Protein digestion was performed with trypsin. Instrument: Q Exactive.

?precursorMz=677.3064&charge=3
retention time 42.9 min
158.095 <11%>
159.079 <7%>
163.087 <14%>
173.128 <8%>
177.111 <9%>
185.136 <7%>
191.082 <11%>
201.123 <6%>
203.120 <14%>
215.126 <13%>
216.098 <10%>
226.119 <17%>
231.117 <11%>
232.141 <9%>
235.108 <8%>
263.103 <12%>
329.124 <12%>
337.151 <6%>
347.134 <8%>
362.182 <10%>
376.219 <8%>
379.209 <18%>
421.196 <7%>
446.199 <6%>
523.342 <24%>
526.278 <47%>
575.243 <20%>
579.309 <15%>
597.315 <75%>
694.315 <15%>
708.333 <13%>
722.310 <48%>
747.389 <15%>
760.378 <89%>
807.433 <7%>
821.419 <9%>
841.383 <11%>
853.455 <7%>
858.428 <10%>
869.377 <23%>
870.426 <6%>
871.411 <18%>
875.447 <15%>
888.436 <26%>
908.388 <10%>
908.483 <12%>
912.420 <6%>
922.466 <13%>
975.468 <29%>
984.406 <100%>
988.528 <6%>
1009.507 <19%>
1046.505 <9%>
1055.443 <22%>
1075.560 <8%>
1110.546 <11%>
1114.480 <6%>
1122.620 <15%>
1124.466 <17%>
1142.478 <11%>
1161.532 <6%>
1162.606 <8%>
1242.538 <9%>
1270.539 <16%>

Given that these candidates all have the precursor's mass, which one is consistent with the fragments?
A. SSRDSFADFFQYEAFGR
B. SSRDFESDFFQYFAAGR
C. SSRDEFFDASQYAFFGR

Answer: C

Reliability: 0.99
Peaks accounted for: b8 (984.406), y6 (760.378), y5 (597.315), b6 (722.310), y4 (526.278), y8 (975.468), y7 (888.436), b7 (869.377), b9 (1055.443), b5 (575.243), y7-NH3 (871.411), y3 (379.209), b10-H2O (1124.466), b11 (1270.539), a6 (694.315), internal FD (263.103), b10 (1142.478), y1-NH3 (158.095), a7 (841.383), internal SQ (216.098), y3-NH3 (362.182), a11 (1242.538), y9 (1046.505), y2 (232.141), internal YA (235.108), b4 (446.199), y10 (1161.532), a10 (1114.480)